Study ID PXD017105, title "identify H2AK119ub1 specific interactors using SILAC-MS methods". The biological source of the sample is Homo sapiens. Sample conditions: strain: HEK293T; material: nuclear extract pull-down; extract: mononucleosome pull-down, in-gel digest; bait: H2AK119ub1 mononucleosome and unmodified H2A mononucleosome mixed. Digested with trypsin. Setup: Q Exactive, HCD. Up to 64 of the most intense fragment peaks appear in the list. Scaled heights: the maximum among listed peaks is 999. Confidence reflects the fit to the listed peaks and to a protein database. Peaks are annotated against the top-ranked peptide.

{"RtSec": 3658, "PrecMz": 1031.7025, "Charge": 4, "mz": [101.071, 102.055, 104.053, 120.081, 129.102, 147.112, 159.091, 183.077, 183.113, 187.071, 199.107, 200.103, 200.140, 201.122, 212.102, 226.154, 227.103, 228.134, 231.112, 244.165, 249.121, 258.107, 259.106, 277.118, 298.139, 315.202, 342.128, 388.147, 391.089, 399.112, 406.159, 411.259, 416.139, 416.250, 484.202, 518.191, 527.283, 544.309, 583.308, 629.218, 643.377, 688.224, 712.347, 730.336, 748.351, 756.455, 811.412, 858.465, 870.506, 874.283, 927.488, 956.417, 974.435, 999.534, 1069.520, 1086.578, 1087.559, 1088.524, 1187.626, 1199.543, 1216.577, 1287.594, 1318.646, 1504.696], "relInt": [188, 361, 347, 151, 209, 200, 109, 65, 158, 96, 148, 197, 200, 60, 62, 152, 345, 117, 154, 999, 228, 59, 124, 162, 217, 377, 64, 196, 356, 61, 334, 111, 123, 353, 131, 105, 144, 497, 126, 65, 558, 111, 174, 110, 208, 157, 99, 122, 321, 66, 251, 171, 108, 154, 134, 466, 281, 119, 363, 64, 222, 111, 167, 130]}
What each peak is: y1 = 147.112; y2 = 244.165; y3 = 315.202; y4 = 416.250; y5 = 544.309; y6 = 643.377; y7 = 756.455; y8 = 870.506; y9 = 999.534; y10 = 1086.578; y11 = 1187.626; y12 = 1318.646; b2 = 277.118; b3 = 406.159; b6 = 748.351; b8 = 974.435; b10 = 1216.577; b11 = 1287.594; y1-H2O = 129.102; y2-H2O = 226.154; y5-NH3 = 527.283; b2-H2O = 259.106; b3-H2O = 388.147; b6-H2O = 730.336; b9-H2O = 1069.520; b10-NH3 = 1199.543; a1 = 102.055; a2 = 249.121; int(GE) = 187.071; int(PE-CO) = 199.107; int(AQ) = 200.103; int(NL-CO) = 200.140; int(PE) = 227.103; int(NL) = 228.134; int(EAG) = 258.107; int(PEA) = 298.139; int(DPE) = 342.128; int(C(+57.02)DD) = 391.089; int(QGDD) = 416.139; int(PEAGE) = 484.202; immonium Q = 101.071; immonium M = 104.053; immonium F = 120.081
Call: EFEVKDPELEAQGDDMVC(+57.02)DDPEAGEMTSENLVQTAPK
Match probability: 0.99
PTMs: carbamidomethylation on C18
Formula: C171H267N43O69S3
Mass error: -1.4 ppm
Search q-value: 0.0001
Protein match: ATP-dependent RNA helicase DDX24 (DDX24, Q9GZR7)
Organism: Homo sapiens
Observed mass: 4122.781 Da
Order not fixed by the main ion series: E1-F2, V4-D6, P7-E8, L9-E10, Q12-E25